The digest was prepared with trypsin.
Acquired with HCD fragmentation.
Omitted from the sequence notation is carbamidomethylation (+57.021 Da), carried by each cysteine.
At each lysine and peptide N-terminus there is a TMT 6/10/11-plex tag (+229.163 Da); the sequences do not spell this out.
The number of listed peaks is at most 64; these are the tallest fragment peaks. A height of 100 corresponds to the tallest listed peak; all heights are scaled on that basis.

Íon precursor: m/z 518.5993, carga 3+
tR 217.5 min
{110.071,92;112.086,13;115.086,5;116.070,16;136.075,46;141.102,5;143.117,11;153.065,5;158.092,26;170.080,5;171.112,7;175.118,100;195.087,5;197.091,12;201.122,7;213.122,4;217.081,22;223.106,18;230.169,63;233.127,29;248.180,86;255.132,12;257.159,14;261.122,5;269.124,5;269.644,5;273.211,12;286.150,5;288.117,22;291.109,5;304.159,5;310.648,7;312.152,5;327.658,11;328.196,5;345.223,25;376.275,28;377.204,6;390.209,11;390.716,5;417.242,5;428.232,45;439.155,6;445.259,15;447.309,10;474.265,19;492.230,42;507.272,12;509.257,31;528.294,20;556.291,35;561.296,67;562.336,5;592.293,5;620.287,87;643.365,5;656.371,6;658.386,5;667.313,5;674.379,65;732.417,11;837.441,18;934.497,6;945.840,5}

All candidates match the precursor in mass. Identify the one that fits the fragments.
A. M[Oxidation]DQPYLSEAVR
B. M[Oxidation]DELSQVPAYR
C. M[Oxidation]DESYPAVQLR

A.

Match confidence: near certain, 99%
Peak labels:
ion	m/z
R-NH3 immonium	112.086
Y immonium	136.075
int. AV-CO	143.117
y1-NH3	158.092
int. AV	171.112
y1	175.118
int. LS	201.122
int. SE	217.081
cleaved tag	230.169
int. PY-CO	233.127
y2-NH3	257.159
int. PY	261.122
int. SEA	288.117
y3-NH3	328.196
y3	345.223
b1	377.204
b2-CH4SO	428.232
y4	474.265
b2	492.230
b3-CH4SO	556.291
y5	561.296
a3	592.293
b3	620.287
y6-H2O	656.371
y6	674.379
y7	837.441
y8	934.497